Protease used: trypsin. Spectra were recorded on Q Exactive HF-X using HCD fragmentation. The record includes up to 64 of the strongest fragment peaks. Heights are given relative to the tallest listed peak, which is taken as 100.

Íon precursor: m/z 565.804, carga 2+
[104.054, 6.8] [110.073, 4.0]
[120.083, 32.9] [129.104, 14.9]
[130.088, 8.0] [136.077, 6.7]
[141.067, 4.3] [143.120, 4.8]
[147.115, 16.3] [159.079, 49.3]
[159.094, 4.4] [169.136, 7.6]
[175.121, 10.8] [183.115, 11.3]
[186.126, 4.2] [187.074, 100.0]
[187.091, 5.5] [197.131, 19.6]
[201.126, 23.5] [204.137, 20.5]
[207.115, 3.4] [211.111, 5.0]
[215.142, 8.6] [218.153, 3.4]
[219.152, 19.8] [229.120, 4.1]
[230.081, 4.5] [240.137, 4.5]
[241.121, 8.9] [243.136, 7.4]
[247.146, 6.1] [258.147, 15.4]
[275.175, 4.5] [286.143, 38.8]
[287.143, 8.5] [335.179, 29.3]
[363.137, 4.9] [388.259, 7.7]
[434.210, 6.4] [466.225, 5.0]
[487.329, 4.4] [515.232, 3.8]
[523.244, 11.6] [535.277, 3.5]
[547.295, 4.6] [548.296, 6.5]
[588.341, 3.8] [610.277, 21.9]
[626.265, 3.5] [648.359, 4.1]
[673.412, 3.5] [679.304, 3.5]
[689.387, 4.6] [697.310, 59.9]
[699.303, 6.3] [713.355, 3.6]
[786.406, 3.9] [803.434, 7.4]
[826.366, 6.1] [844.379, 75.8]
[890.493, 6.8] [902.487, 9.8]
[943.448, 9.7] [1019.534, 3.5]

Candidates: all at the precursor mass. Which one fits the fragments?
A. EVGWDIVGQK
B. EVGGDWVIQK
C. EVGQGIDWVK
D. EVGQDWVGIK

B = EVGGDWVIQK. b and y ions that find a matching peak: 5 for A, 8 for B, 5 for C and 4 for D.

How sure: near certain, 99%
Assigned peaks:
129.104 → y1-18
130.088 → y1-17
147.115 → y1
159.094 → imm W
201.126 → a2
211.111 → b2-18
229.120 → b2
258.147 → a3
275.175 → y2
286.143 → b3
388.259 → y3
487.329 → y4
626.265 → b6-18
673.412 → y5
902.487 → y8